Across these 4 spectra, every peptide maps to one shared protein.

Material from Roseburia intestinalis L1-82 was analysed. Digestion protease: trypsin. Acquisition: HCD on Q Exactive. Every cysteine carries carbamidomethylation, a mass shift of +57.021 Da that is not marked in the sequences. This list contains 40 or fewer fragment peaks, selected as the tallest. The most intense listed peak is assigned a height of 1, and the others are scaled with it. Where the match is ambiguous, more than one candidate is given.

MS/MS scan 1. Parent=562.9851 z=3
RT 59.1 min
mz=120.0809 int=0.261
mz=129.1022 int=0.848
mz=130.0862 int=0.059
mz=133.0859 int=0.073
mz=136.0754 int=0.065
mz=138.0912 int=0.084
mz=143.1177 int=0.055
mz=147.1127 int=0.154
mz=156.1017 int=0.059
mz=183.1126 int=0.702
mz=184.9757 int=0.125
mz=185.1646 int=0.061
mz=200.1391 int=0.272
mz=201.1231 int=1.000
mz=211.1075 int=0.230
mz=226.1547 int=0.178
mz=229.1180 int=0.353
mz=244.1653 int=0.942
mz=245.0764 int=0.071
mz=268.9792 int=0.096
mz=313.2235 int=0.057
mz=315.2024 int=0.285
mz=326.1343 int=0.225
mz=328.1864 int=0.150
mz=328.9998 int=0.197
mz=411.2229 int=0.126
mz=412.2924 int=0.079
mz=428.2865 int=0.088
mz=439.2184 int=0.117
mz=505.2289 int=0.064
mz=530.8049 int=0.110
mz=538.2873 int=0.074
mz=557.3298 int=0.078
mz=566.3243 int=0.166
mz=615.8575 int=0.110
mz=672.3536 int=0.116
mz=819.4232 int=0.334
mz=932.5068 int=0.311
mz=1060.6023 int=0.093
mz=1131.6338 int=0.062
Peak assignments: y1 +K = 147.1127, y2 +P = 244.1653, y3 +A = 315.2024, y4 +I = 428.2865, y5 +E = 557.3298, y6 +D = 672.3536, y7 +F = 819.4232, y8 +L = 932.5068, y9 +K = 1060.6023, y9++ = 530.8049, y10 +A = 1131.6338, y10++ = 566.3243, y11++ +V = 615.8575, b2 +EV = 229.1180, y1-H2O = 129.1022, y1-NH3 = 130.0862, y2-H2O = 226.1547, b2-H2O = 211.1075, b3-H2O = 326.1343, b4-H2O = 439.2184, b5-H2O = 538.2873, a2 = 201.1231, int(AK) = 200.1391, int(DE) = 245.0764, int(AKL) = 313.2235, int(VDL) = 328.1864, int(EIAP) = 411.2229, int(LVAK) = 412.2924, int(LFDE) = 505.2289, imm F = 120.0809
Top hit: EVDLVAKLFDEIAPK, probability 0.99

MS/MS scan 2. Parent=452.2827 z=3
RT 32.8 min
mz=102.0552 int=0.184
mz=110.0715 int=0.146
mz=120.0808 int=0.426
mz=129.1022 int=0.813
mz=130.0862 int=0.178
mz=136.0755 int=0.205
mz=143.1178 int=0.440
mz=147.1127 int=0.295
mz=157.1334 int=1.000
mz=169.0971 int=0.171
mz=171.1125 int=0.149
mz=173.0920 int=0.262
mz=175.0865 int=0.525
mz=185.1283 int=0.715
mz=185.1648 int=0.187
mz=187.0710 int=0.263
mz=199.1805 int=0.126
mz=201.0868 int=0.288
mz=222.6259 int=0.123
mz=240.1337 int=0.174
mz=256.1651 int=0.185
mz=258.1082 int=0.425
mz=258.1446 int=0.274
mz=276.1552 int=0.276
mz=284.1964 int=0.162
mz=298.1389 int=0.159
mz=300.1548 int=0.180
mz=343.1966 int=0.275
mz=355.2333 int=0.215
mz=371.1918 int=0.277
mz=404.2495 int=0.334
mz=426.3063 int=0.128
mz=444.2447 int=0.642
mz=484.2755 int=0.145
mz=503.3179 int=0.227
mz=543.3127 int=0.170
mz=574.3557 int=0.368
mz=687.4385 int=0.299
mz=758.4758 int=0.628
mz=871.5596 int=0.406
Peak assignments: y1 +K = 147.1127, y2 +E = 276.1552, y3 +K = 404.2495, y4 +V = 503.3179, y5 +A = 574.3557, y6 +L = 687.4385, y7 +A = 758.4758, y8 +I = 871.5596, b2 +IA = 185.1283, b4 +EG = 371.1918, b5 +I = 484.2755, y1-H2O = 129.1022, y1-NH3 = 130.0862, y2-H2O = 258.1446, a2 = 157.1334, a4 = 343.1966, int(GI-CO) = 143.1178, int(GI) = 171.1125, int(AE-CO) = 173.0920, int(EG) = 187.0710, int(AE) = 201.0868, int(ALA) = 256.1651, int(AEG) = 258.1082, int(GII) = 284.1964, int(EGI) = 300.1548, int(GIIA) = 355.2333, imm E = 102.0552
Top hit: IAEGIIALAVKEK, probability 0.99

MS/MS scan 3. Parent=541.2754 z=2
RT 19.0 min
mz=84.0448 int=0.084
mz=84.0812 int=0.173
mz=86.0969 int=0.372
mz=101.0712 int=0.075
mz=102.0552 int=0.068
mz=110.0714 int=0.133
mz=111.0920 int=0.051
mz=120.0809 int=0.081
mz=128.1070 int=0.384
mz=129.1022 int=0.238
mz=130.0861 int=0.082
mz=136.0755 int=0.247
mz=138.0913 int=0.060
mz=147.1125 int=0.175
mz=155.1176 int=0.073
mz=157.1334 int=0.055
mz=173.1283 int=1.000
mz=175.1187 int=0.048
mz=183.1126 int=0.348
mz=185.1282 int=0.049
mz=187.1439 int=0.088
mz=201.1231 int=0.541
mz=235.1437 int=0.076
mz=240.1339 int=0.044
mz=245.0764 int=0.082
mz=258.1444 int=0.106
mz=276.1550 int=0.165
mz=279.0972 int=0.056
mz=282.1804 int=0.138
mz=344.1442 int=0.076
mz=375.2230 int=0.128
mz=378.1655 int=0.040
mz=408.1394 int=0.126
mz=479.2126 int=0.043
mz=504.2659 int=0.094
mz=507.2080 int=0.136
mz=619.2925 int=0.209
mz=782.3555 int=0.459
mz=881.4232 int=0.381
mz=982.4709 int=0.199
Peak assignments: y1 +K = 147.1125, y2 +E = 276.1550, y3 +V = 375.2230, y4 +E = 504.2659, y5 +D = 619.2925, y6 +Y = 782.3555, y7 +V = 881.4232, y8 +T = 982.4709, b2 +VT = 201.1231, y1-H2O = 129.1022, y1-NH3 = 130.0861, y2-H2O = 258.1444, b2-H2O = 183.1126, b3-H2O = 282.1804, a2 = 173.1283, int(DE) = 245.0764, int(YD) = 279.0972, int(DEV) = 344.1442, int(VYD) = 378.1655, int(YDE) = 408.1394, int(TVYD) = 479.2126, int(VYDE) = 507.2080, imm E-H2O = 84.0448, imm K-NH3 = 84.0812, imm E = 102.0552, imm Y = 136.0755
Top hit: VTVYDEVEK, probability 0.99

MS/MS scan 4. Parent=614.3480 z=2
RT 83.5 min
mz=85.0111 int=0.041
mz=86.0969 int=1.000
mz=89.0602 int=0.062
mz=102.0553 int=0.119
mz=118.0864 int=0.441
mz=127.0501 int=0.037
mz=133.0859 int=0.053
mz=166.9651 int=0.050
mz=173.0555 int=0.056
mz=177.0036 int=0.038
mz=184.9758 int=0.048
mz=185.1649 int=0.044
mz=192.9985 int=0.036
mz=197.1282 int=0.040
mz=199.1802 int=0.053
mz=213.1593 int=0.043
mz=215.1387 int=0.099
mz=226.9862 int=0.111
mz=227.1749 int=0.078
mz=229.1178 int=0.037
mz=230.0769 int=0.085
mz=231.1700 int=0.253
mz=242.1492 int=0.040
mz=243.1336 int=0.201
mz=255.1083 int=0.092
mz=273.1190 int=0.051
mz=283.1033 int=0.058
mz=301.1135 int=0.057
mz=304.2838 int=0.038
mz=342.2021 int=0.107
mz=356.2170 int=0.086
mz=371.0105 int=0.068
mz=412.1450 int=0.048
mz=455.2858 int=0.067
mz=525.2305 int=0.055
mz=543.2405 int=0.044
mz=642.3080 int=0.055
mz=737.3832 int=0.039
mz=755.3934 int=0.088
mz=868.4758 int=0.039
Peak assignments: y1 +V = 118.0864, y2 +L = 231.1700, b2 +GD = 173.0555, b3 +G = 230.0769, b4 +A = 301.1135, b6 +LE = 543.2405, b7 +V = 642.3080, b8 +L = 755.3934, b9 +L = 868.4758, y2-H2O = 213.1593, y3-H2O = 342.2021, y4-H2O = 455.2858, b4-H2O = 283.1033, b6-H2O = 525.2305, b8-H2O = 737.3832, a4 = 273.1190, int(LL-CO) = 199.1802, int(LE-CO) = 215.1387, int(LL) = 227.1749, int(EV) = 229.1178, int(GAL) = 242.1492, int(LE) = 243.1336, int(LLE) = 356.2170, imm L/I = 86.0969, imm E = 102.0553
Top hit: GDGALEVLLELV, probability 0.99

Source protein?
Large ribosomal subunit protein bL17 (rplQ, C7GCX2).

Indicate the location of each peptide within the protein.
IAEGIIALAVKEK (44-56), VTVYDEVEK (87-95), EVDLVAKLFDEIAPK (134-148), GDGALEVLLELV (167-178).

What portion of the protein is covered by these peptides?
Coverage by residue: 49 of 178 (28%).